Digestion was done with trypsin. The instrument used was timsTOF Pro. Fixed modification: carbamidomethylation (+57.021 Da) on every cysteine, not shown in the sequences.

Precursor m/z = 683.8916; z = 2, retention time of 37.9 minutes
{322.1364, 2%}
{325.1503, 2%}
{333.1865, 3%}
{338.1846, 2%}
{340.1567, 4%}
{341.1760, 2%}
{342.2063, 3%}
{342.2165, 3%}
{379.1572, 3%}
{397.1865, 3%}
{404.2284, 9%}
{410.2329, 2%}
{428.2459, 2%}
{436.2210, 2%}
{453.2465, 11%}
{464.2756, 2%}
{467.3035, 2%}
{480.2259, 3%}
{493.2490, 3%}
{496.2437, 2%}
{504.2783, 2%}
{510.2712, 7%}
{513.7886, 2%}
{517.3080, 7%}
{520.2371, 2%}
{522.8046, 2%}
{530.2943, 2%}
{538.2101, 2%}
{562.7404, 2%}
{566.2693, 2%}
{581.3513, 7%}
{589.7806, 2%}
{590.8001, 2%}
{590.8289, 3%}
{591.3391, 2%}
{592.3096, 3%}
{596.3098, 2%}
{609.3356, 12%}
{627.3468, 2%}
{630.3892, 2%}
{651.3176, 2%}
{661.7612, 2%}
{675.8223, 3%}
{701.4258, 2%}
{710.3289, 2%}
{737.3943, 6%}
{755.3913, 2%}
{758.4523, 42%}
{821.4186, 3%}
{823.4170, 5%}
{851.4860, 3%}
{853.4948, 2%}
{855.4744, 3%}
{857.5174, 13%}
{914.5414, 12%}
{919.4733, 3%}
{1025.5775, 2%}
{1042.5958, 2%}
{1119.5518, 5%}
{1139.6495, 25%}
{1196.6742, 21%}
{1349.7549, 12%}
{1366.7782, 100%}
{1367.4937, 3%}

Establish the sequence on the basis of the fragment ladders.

Precursor: m/z 683.8916; charge: 2+; neutral mass: 1365.769 Da.

From the C-terminus, the y series, with water plus one proton (19.018) as its origin:
y 333.1865: +314.1687 = a gap (could be K + W, in either order)
y 404.2284: +71.0419 = A
y 517.3080: +113.0796 = L/I
y 630.3892: +113.0812 = L/I
y 701.4258: +71.0366 = A
y 758.4523: +57.0265 = G
y 857.5174: +99.0651 = V
y 914.5414: +57.0240 = G
y 1042.5958: +128.0544 = Q
y 1139.6495: +97.0537 = P
y 1196.6742: +57.0247 = G
Subtracting the last y ion from MH+: 170.10 = a gap (could be A + V, or G + L/I, in either order)

b ions read from the N-terminal end; the starting point is a proton (1.007):
b 453.2465: +452.2392 = an unassigned stretch
b 510.2712: +57.0247 = G
b 609.3356: +99.0644 = V
b 737.3943: +128.0587 = a gap (could be Q, or A + G, in either order)

Putting the steps together: <gap 170.10>GPQGVGALLA<gap 314.1687>. This is not a full sequence. I and L are not distinguished.

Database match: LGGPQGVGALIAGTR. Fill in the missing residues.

LG weighs 170.106, for the gap of 170.10.
GTR weighs 314.170, for the gap of 314.1687.
The whole peptide comes to 1365.773 Da, against 1365.769 measured.

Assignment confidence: almost certain
Peak annotations: y3 (333.1865), y7-H2O^2+ (342.2165), y4 (404.2284), b5-NH3 (436.2210), b5 (453.2465), b6 (510.2712), y5 (517.3080), b7-NH3 (592.3096), b7 (609.3356), y14^2+ (627.3468), y6 (630.3892), y7 (701.4258), b9 (737.3943), y8 (758.4523), y9 (857.5174), y10 (914.5414), y11-NH3 (1025.5775), y11 (1042.5958), y12 (1139.6495), y13 (1196.6742), p (1366.7782)